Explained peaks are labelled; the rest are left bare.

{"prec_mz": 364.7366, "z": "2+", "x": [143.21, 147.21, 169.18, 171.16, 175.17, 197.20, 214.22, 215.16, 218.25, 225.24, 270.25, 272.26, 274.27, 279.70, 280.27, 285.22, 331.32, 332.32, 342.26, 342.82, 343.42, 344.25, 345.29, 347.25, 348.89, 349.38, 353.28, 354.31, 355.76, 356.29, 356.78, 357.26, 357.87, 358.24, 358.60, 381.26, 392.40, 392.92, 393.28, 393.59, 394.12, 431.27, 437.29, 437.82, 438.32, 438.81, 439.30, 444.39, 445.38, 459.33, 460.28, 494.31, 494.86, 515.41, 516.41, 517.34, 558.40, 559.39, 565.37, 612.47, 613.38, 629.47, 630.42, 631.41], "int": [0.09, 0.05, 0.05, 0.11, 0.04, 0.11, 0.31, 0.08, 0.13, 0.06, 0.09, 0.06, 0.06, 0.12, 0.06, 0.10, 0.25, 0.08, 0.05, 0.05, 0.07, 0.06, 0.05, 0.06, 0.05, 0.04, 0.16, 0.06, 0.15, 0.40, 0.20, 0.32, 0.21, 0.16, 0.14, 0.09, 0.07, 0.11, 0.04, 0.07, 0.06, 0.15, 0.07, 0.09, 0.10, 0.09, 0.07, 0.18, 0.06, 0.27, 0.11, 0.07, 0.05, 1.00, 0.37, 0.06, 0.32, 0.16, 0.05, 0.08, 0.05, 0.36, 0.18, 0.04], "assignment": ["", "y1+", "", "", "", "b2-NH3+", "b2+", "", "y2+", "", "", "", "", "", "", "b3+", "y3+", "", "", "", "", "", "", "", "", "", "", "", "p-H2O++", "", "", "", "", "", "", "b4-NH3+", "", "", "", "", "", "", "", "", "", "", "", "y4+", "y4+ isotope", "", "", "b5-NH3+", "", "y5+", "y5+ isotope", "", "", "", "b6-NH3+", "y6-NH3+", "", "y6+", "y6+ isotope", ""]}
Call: VNALLAK
Confidence in the match: 0.99
Mods: none | Protein match: Alanine--tRNA ligase (alaS, Q8G5W9) | Location: 744-750 | Neutral mass: 727.459 Da | Residues whose order the peaks leave open: none

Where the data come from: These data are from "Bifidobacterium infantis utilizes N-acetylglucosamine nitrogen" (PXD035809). Species listed for the study: Bifidobacterium longum subsp. infantis and Bifidobacterium longum subsp. infantis ATCC 15697 = JCM 1222 = DSM 20088. Protease used: trypsin. Which instrument? Orbitrap Fusion. Low-resolution MS/MS; allow 0.5 m/z on fragment masses.